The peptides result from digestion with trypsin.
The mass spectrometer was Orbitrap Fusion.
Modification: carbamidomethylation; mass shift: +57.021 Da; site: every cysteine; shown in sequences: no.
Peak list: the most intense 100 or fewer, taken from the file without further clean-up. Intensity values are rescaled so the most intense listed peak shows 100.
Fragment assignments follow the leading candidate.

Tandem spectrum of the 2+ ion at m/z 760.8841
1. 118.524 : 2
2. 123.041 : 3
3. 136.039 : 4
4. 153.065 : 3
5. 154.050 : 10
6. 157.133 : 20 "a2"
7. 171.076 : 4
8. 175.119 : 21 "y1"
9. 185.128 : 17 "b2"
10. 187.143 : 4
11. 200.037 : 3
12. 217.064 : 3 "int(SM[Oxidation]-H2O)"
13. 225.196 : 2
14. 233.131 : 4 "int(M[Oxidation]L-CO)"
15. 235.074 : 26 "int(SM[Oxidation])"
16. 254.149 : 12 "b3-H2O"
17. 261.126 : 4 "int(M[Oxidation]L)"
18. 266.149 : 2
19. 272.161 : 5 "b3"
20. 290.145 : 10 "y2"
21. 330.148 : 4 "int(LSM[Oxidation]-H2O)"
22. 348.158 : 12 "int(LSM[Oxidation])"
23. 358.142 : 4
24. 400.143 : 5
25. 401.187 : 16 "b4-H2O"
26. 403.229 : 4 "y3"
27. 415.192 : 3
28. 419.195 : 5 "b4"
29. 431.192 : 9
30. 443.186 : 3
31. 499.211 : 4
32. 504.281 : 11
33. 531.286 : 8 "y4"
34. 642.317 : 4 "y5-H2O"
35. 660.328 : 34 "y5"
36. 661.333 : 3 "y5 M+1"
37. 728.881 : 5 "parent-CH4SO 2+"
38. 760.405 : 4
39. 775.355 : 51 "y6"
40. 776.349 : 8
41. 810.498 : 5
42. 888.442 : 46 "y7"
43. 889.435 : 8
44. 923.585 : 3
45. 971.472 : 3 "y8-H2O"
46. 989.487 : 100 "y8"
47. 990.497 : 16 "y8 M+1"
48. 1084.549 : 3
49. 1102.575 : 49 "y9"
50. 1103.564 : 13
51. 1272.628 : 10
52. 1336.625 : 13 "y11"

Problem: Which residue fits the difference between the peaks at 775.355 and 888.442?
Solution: The residue mass of leucine or isoleucine (L/I) is 113.084, which matches the gap of 113.087.

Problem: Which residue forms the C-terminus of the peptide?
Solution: Arginine, written R.

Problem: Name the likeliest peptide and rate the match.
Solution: ALSM[Oxidation]LTIDEQIDR [99%]